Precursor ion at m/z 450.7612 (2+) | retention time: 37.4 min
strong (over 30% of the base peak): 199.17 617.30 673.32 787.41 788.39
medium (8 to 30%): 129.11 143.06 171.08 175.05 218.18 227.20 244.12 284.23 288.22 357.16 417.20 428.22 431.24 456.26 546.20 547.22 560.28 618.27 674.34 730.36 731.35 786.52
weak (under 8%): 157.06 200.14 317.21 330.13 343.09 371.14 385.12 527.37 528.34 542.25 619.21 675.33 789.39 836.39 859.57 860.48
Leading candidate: IGLAEELR - 0.50 / IGLAEEIR - 0.50
These differ only by I and L, which have the same mass.
Ions assigned (top candidate): 175.05: y1; 288.22: y2; 417.20: y3; 546.20: y4; 617.30: y5; 730.36: y6; 787.41: y7; 171.08: b2; 284.23: b3; 157.06: y1-H2O; 528.34: y4-H2O; 143.06: a2; 456.26: a5; 547.22: y4 iso1; 618.27: y5 iso1

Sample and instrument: Species of origin: Xenopus laevis. Sample details: material: egg extract; extract: biotinylated H3.3 N-terminal tail peptide pull-down, streptavidin beads. The proteins underwent trypsin digestion. The mass spectrometer used was Orbitrap Fusion, with HCD as the fragmentation method. MS2 resolution: low (0.5 m/z tolerance).